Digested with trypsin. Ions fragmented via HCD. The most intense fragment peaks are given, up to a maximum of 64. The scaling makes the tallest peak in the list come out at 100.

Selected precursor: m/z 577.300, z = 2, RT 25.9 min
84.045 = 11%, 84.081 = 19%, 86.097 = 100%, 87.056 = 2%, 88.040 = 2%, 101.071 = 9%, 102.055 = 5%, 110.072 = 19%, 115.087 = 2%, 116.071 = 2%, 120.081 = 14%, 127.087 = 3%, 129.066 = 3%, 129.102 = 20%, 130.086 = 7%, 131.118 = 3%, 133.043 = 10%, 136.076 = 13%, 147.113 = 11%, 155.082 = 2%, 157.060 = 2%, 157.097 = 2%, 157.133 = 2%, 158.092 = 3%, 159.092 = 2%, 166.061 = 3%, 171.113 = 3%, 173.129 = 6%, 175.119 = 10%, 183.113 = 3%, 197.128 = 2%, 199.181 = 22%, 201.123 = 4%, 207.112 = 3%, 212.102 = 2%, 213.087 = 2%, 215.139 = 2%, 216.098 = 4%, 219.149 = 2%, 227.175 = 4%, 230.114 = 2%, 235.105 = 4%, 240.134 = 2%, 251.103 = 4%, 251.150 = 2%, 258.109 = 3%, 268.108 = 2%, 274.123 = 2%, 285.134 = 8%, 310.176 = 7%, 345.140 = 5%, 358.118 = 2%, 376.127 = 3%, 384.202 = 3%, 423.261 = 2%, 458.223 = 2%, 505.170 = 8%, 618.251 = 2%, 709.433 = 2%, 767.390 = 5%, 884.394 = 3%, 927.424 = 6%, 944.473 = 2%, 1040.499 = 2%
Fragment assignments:
147.11  y1 +K
310.18  y2 +Y
423.26  y3 +I
767.39  y6 +SQE
384.20  y6^2
927.42  y7 +C(+57.02)
1040.50  y8 +L
227.18  b2 +IL
129.10  y1-H2O
130.09  y1-NH3
199.18  a2
216.10  int. SQ
230.11  int. QE-CO
258.11  int. QE
274.12  int. LC(+57.02)
345.14  int. SQE
358.12  int. C(+57.02)SQ-H2O
376.13  int. C(+57.02)SQ
458.22  int. SQEI
505.17  int. C(+57.02)SQE
84.05  Imm-E-H2O
84.08  Imm-K-NH3
86.10  Imm-L/I
101.07  Imm-Q
102.06  Imm-E
133.04  Imm-C(cam)
136.08  Imm-Y
Best candidate: ILC(+57.02)SQEIYK (prob. 0.99)
Modified residues: carbamidomethylation on C3; Formula: C51H84N12O16S; Calculated mass: 1152.5849 Da; Intensity explained: 68%; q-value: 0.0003; Residues whose order the peaks leave open: S4-E6